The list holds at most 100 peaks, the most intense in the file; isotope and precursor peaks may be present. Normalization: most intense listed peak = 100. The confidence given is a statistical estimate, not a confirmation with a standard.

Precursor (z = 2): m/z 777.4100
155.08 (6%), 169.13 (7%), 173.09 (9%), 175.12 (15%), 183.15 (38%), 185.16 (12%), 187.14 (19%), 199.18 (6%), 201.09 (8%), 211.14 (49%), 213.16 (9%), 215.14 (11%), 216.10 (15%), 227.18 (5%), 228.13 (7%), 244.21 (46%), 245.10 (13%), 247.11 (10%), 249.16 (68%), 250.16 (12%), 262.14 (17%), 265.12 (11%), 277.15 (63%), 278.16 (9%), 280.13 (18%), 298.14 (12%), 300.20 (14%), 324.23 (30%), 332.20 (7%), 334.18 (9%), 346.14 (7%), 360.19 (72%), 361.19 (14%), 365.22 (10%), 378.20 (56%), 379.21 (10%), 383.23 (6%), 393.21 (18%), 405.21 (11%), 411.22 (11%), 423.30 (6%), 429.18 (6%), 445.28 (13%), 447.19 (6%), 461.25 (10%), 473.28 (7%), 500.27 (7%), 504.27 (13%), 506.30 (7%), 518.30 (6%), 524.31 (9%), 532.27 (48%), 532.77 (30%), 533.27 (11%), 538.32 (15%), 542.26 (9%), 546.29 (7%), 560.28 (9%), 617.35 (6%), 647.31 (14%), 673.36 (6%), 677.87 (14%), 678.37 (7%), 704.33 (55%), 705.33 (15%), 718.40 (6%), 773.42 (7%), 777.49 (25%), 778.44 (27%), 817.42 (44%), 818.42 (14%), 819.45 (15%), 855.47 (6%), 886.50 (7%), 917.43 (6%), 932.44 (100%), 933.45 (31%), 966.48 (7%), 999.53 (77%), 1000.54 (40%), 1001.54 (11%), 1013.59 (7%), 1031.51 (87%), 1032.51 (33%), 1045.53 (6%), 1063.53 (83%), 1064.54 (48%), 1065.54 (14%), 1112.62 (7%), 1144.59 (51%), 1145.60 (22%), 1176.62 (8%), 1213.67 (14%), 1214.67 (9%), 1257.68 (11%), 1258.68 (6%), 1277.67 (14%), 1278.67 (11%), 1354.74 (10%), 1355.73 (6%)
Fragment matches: 262.14 is y2 +DK, 504.27 is y4 +LE, 617.35 is y5 +I, 718.40 is y6 +T, 819.45 is y7 +T, 966.48 is y8 +M[+15.9949], 1063.53 is y9 +P, 532.27 is y9 2+, 1176.62 is y10 +L, 1277.67 is y11 +T, 277.15 is b2 +IY, 378.20 is b3 +T, 999.53 is y9-CH4SO, 1045.53 is y9-H2O, 500.27 is y9-CH4SO 2+, 1112.62 is y10-CH4SO, 1213.67 is y11-CH4SO, 360.19 is b3-H2O, 473.28 is b4-H2O, 249.16 is a2, 346.14 is internal PM[+15.9949]T, 447.19 is internal PM[+15.9949]TT, 560.28 is internal PM[+15.9949]TTI, 673.36 is internal PM[+15.9949]TTIL, 250.16 is a2 13C, 278.16 is b2 13C, 361.19 is b3-H2O 13C, 379.21 is b3 13C, 532.77 is y9 2+ 13C, 533.27 is y9 2+ 13C2, 1000.54 is y9-CH4SO 13C, 1001.54 is y9-CH4SO 13C2, 1064.54 is y9 13C, 1065.54 is y9 13C2, 1214.67 is y11-CH4SO 13C, 1278.67 is y11 13C
Putative IDs: {"IYTLPM[+15.9949]TTILEDK": "99%"}
Theoretical neutral mass: 1552.8058 Da
Precursor error: -0.3 ppm
Intensity explained: 43%
Cleavages seen: 9 of 12
Taxon: Entamoeba histolytica
Measured neutral mass: 1552.805 Da
Order not shown by the fragments: I1-Y2, L10-E11, D12-K13

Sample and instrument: Origin (species): Entamoeba histolytica HM-1:IMSS. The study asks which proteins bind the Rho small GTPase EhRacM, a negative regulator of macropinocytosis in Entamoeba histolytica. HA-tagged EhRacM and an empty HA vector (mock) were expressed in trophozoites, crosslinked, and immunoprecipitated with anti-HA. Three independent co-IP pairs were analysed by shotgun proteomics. Sample conditions: strain: HM-1:IMSS; material: trophozoites; genotype: empty vector (pEhEx-HA mock); treatment: DSP crosslinking; medium: BIS medium; extract: anti-HA co-immunoprecipitation eluate. Digested with trypsin. Analysis was carried out on Orbitrap Fusion Lumos.